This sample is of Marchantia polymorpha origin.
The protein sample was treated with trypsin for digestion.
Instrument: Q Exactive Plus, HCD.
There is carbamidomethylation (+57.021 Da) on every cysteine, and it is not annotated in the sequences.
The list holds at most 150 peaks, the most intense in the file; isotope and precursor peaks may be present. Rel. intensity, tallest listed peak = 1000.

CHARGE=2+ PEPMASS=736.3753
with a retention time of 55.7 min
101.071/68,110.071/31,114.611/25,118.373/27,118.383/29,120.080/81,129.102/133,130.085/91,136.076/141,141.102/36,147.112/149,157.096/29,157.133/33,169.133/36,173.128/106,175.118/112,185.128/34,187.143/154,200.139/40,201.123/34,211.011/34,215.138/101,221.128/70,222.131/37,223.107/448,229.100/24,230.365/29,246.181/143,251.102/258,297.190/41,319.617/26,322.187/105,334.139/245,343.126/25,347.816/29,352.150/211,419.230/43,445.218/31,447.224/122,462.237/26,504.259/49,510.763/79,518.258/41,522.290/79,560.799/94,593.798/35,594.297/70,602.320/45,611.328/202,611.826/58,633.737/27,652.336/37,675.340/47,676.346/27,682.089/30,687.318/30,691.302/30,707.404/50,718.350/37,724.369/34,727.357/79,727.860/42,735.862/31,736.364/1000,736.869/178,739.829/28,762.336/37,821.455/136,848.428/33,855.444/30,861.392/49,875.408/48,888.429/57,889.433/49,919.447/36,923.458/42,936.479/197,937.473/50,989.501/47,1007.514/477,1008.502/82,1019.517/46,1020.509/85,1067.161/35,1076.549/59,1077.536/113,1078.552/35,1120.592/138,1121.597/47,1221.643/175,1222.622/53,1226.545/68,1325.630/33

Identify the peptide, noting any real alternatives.
SYTLADNGKFEVK
Probability: 99%
Other candidates: none found

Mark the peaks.
120.08 immonium F
129.10 y1-H2O+
130.09 y1-NH3+
136.08 immonium Y
147.11 y1+
157.13 int(LA-CO)
185.13 int(LA)
187.14 int(TL-CO)
215.14 int(TL)
223.11 a2+
246.18 y2+
251.10 b2+
334.14 b3-H2O+
352.15 b3+
447.22 b4-H2O+
504.26 y9++
518.26 b5-H2O+
522.29 y4+
560.80 y10++
602.32 y11-H2O++
611.33 y11++
611.83 y11++ M+1
707.40 y6+
821.46 y7+
919.45 y8-NH3+
936.48 y8+
989.50 y9-H2O+
1007.51 y9+
1120.59 y10+
1121.60 y10+ M+1
1221.64 y11+
1325.63 b12+

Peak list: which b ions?
b2, b3 and b12.

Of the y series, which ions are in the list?
y1, y2, y4, y6, y7, y8, y9, y10 and y11.